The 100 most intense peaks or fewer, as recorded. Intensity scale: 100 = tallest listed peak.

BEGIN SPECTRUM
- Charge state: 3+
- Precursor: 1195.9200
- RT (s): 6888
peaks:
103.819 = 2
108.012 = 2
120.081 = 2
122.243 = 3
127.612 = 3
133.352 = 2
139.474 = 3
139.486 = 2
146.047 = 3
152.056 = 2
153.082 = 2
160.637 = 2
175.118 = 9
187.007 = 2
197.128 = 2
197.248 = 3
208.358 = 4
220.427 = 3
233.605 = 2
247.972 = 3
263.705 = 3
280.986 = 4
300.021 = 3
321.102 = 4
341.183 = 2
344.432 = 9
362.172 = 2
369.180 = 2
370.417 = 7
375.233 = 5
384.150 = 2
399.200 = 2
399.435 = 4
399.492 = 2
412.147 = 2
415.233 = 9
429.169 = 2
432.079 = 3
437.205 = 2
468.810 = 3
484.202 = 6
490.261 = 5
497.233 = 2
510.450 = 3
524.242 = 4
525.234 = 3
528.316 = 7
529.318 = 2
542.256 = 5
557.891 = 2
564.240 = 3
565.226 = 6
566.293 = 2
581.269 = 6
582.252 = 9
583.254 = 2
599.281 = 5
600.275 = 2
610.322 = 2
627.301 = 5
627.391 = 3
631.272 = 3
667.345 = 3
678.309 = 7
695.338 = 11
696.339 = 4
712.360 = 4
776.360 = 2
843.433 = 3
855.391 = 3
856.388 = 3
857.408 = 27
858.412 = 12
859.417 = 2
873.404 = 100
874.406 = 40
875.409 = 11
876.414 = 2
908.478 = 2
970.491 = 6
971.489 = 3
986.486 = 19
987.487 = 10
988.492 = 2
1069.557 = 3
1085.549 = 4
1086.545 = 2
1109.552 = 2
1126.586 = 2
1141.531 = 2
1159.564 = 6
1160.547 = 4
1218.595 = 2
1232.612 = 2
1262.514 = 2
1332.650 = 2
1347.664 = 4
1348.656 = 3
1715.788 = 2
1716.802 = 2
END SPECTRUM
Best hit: none found
Observed mass: 3584.738 Da

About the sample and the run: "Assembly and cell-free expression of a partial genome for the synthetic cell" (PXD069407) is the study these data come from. Experimental condition: material: cell-free expression reaction (PURE system); time: 16 h at 37 °C; extract: tryptic digest. The protease here was trypsin. The mass spectrometer was Q Exactive.